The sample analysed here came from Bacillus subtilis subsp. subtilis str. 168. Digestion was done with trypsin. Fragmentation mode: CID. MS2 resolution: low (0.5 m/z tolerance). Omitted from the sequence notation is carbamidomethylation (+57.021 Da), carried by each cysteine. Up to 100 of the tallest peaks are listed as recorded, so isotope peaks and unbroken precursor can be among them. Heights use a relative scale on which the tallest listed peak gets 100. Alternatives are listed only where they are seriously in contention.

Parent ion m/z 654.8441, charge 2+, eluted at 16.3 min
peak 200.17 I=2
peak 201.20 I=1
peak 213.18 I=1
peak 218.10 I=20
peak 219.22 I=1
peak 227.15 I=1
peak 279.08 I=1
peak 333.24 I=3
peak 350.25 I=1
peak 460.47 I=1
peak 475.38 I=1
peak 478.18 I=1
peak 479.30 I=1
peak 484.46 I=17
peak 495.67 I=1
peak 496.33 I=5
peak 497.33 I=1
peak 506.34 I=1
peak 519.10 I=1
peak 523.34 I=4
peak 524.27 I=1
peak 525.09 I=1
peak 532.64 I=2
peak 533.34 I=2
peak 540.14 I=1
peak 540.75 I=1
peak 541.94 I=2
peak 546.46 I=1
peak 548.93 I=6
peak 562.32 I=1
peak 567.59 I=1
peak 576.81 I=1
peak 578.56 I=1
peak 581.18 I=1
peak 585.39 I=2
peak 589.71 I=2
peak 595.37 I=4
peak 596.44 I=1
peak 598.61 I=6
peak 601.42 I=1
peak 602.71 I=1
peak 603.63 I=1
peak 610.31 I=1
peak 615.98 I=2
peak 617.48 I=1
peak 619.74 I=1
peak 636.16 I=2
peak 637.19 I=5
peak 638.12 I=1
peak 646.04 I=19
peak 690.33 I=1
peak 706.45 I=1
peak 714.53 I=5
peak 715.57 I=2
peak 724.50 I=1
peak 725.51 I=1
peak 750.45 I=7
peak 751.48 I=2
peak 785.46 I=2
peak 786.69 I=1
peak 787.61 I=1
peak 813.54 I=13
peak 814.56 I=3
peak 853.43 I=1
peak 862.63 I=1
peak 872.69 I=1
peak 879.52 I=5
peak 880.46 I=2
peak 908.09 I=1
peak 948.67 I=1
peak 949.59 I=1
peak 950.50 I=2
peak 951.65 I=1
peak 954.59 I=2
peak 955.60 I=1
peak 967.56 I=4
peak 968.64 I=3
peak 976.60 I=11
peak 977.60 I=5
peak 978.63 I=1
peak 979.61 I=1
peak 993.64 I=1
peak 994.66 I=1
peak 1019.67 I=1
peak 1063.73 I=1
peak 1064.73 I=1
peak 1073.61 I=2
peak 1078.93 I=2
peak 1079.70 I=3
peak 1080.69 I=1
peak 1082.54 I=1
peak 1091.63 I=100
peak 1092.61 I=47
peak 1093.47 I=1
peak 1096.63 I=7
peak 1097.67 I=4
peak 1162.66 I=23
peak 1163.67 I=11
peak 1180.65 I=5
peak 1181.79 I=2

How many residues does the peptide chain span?
11 amino acid residues.

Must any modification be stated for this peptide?
Modifications to report: none.

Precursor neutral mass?
Neutral mass: 1307.674 Da; formula: (m/z − 1.00728) × 2.

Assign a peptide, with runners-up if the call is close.
1. LVESREVYDAK | very high, 99%

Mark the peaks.
1091.63 b9+, 1092.61 b9+ 13C, 1162.66 b10+, 218.10 y2+, 646.04 parent-H2O++, 484.46 y8++, 813.54 b7+, 976.60 b8+, 1163.67 b10+ 13C, 1096.63 y9+, 548.93 y9++, 598.61 y10++, 496.33 y4+, 714.53 b6+, 977.60 b8+ 13C, 595.37 y5+, 967.56 y8+, 1097.67 y9+ 13C, 814.56 b7+ 13C, 333.24 y3+, 968.64 y8+ 13C, 785.46 a7+, 950.50 y8-NH3+, 715.57 b6+ 13C, 585.39 b5+, 951.65 y8-NH3+ 13C, 497.33 y4+ 13C, 596.44 y5+ 13C

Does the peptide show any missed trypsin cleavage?
missed=1; after R5.

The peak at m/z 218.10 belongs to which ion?
mz=218.10; ion=y2+; description=the last 2 residues (AK), charge 1+

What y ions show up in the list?
y2, y3, y4, y5, y8, y9 and y10.